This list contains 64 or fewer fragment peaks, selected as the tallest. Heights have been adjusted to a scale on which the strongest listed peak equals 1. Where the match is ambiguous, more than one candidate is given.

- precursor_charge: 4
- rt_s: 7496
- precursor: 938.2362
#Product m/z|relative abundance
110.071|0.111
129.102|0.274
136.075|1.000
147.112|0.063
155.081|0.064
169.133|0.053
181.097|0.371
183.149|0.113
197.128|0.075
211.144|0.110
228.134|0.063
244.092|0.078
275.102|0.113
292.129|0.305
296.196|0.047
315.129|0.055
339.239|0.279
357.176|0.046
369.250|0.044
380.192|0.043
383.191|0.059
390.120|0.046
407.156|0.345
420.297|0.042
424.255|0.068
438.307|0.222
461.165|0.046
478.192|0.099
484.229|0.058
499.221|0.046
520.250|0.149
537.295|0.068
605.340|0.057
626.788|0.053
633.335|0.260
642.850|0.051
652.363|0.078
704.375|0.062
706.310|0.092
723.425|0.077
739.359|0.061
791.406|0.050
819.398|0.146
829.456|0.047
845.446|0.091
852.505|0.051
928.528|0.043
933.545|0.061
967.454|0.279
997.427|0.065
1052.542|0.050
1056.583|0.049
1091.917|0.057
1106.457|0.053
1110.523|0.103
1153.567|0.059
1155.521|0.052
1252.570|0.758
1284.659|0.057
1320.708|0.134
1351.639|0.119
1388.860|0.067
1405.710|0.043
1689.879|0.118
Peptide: YQDAPGVEHIPVVQIDLSVPLKVPGMPMSDQYVK
Match confidence: strong
Elemental formula: C170H269N41O50S2
Precursor mass error: -1.4 ppm
Matched intensity: 79%
Observed mass: 3748.916 Da
What each peak is: y1 147.112, y6 739.359, y8 967.454, y8^2+ 484.229, y10 1155.521, y11 1252.570, y11^2+ 626.788, y12 1351.639, y15 1689.879, y15^2+ 845.446, y19^2+ 1052.542, y24^2+ 1320.708, b2 292.129, b3 407.156, b4 478.192, b9 997.427, b9^2+ 499.221, b10 1110.523, b13 1405.710, y1-18 129.102, b2-17 275.102, b4-17 461.165, int PG 155.081, int PV-28 169.133, int IP-28 183.149, int PV 197.128, int IP 211.144, int VQ 228.134, int QD 244.092, int PVV 296.196, int QDA 315.129, int PLK 339.239, int QID 357.176, int EHI 380.192, int PGVE 383.191, int PVVQ 424.255, int VPLK 438.307, int PGVEH 520.250, int PGVEHI 633.335, int PVVQID 652.363, Imm-H 110.071, Imm-Y 136.075

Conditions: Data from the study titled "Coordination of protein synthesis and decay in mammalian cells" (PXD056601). Sample species: Mus musculus. The protease here was trypsin. The spectra come from Orbitrap Exploris 480, and fragmentation was by HCD.